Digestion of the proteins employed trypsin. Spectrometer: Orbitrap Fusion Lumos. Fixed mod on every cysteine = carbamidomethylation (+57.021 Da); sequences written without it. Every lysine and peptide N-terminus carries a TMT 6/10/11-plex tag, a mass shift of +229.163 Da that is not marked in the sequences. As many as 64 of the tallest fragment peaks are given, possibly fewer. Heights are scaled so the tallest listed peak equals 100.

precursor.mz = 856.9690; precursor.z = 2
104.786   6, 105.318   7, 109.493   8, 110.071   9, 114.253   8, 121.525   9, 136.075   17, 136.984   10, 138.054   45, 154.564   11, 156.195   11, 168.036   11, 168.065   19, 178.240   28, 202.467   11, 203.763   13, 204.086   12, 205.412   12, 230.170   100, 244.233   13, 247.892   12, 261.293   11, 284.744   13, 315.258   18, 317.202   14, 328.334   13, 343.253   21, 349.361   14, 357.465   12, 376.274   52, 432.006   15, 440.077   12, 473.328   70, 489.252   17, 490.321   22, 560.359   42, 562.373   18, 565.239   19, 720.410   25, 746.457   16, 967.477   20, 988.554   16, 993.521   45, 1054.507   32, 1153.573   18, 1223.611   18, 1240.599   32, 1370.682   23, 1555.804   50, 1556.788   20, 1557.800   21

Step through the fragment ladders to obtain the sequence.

Precursor m/z 856.9690, charge 2+, neutral mass 1711.923 Da.

y ions read from the C-terminal end; the starting point is water plus a proton (19.018):
y1 376.274: +357.256 = K(+229.16)
y2 473.328: +97.054 = P
y3 560.359: +87.031 = S
y? 746.457: +186.098 = possibly W, or S + V
y? 993.521: +247.064 = possibly C(+57.02) + S
y? 1223.611: +230.090 = possibly E + T, or M + V
y? 1370.682: +147.071 = F
Delta mass, final y ion to intact peptide (MH+): 342.25 = L/I with the terminal +229.16

b ions read from the N-terminal end; the starting point is a proton (1.007):
b1 343.253: +342.246 = L/I with the terminal +229.16
b2 490.321: +147.068 = F
b4 720.410: +230.089 = possibly E + T, or M + V
b6 967.477: +247.067 = possibly C(+57.02) + S
b7 1054.507: +87.030 = S
b8 1153.573: +99.066 = V
b9 1240.599: +87.026 = S
Final b -> MH+ less water: 454.32 = possibly K(+229.16) + P

Putting the steps together: LF[gap 230.089][gap 247.067]SVSPK. This is not a full sequence. Read L as L or I.

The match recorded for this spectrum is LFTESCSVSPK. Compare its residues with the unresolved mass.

230.089: TE, 230.090 by calculation
247.067: SC(+57.02), 247.063 by calculation
Whole peptide: calculated 1711.922 Da, measured 1711.923.

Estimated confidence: 0.99
What each peak is: intact tag at 230.170, a_1+ at 315.258, b_1+ at 343.253, y_1+ at 376.274, y_2+ at 473.328, b_2+ at 490.321, y_3+ at 560.359, b_4+ at 720.410, y_5+ at 746.457, b_6+ at 967.477, y_7+ at 993.521, b_7+ at 1054.507, b_8+ at 1153.573, y_9+ at 1223.611, b_9+ at 1240.599, y_10+ at 1370.682